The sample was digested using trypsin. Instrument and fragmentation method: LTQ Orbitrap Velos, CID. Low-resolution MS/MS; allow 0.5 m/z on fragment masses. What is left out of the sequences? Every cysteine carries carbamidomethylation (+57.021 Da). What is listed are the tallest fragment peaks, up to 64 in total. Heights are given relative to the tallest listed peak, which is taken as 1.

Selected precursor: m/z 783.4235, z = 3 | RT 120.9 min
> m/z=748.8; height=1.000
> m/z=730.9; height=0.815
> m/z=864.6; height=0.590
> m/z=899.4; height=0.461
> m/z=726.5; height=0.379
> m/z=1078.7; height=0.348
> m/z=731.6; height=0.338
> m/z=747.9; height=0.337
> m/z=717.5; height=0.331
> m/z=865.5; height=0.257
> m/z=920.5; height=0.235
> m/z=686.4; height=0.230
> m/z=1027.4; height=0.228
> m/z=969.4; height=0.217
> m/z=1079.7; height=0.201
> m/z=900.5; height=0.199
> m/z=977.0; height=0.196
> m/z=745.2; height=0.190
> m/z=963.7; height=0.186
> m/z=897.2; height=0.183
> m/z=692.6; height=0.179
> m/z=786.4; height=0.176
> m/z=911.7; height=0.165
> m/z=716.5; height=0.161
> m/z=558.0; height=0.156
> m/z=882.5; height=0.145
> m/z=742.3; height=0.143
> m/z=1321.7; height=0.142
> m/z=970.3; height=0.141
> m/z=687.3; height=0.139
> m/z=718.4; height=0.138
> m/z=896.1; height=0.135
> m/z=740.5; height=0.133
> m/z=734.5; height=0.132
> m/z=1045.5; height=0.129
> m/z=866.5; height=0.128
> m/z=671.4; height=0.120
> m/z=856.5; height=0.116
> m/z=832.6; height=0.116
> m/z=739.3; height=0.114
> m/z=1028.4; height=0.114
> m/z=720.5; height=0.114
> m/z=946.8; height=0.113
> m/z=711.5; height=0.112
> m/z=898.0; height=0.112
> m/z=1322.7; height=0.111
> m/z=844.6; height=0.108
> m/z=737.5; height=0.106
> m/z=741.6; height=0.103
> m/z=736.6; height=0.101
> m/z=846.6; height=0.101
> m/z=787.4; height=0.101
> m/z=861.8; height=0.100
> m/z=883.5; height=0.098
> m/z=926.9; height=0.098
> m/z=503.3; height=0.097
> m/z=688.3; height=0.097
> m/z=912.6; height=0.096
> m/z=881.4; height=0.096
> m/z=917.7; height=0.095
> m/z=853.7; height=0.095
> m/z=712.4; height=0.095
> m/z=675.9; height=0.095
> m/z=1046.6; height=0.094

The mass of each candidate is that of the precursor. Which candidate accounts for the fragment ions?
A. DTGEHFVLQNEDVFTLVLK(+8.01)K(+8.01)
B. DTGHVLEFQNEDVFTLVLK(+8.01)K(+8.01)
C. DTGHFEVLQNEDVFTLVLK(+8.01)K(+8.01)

(C)
Matching the b and y ions to the spectrum gives 12 for A, 12 for B and 15 for C.

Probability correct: 99%
Labelled peaks: y7 at 864.6 | b8 at 899.4 | y9 at 1078.7 | y6 at 717.5 | y7 isotope at 865.5 | b9 at 1027.4 | y16^2 at 969.4 | y9 isotope at 1079.7 | b8 isotope at 900.5 | y8 at 963.7 | b7 at 786.4 | y11 at 1321.7 | y6 isotope at 718.4 | y15^2 at 896.1 | b9 isotope at 1028.4 | y11 isotope at 1322.7 | y7-H2O at 846.6 | b7 isotope at 787.4 | y4 at 503.3 | b8-H2O at 881.4